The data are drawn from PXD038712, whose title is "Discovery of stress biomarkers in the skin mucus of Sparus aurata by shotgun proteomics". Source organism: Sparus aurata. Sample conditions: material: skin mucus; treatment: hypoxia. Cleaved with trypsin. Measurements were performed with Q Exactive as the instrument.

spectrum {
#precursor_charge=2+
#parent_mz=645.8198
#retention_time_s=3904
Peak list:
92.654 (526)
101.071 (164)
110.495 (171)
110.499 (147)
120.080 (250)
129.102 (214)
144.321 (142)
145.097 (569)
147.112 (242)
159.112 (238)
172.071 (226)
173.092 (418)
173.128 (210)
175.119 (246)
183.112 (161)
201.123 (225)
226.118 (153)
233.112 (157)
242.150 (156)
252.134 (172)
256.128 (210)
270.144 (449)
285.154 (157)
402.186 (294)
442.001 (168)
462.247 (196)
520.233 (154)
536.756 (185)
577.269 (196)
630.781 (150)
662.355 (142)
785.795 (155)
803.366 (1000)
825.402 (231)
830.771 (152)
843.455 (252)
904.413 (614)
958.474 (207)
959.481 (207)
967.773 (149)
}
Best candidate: LSSVTPEDWTR 0.99
Mods: none; Theoretical neutral mass: 1289.6252 Da; Bond coverage: 6 of 10; Measured neutral mass: 1289.625 Da
Assignments: 173.13 (a2); 175.12 (y1); 183.11 (b2-H2O); 201.12 (b2); 270.14 (b3-H2O); 402.19 (y6^2); 462.25 (y3); 536.76 (y9-H2O^2); 577.27 (y4); 803.37 (y6); 904.41 (y7)